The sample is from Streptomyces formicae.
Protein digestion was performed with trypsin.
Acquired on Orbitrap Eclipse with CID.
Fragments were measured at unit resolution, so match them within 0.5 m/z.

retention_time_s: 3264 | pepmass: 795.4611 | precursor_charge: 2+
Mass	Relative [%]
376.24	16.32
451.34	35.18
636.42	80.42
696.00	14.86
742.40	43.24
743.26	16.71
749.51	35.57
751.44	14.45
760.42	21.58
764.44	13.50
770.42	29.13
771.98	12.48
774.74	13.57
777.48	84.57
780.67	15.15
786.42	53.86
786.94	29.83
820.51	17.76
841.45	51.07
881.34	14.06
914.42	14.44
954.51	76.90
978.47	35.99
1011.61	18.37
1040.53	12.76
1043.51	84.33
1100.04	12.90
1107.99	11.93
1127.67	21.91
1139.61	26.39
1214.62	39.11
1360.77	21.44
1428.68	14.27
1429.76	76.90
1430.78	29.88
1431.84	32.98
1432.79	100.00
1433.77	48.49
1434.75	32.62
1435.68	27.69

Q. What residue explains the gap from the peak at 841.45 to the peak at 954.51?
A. Observed difference: 113.06. Matching residue: leucine or isoleucine (L/I). Residue mass: 113.08.

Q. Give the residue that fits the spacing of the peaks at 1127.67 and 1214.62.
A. Observed difference: 86.95. Matching residue: serine (S). Residue mass: 87.03.

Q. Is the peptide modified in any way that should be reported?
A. Reportable modification: yes; a TMTpro tag on the N-terminus and a TMTpro tag on K10.

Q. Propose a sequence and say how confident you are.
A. [TMTpro]-ASSGYAIGQK[TMTpro]
Estimated confidence: almost certain

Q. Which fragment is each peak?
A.
m/z 451.34: y(1)
m/z 636.42: y(3)
m/z 749.51: y(4)
m/z 820.51: y(5)
m/z 1040.53: y(7)
m/z 1127.67: y(8)
m/z 1214.62: y(9)
m/z 376.24: b(1)
m/z 770.42: b(5)
m/z 841.45: b(6)
m/z 954.51: b(7)
m/z 1011.61: b(8)
m/z 1139.61: b(9)
m/z 786.42: precursor-H2O^2

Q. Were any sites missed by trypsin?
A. No site was missed.

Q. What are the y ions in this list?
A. y1, y3, y4, y5, y7, y8 and y9.

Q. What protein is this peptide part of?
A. Endolytic murein transglycosylase (mltG, A0A291Q3L5), residues 308 to 317.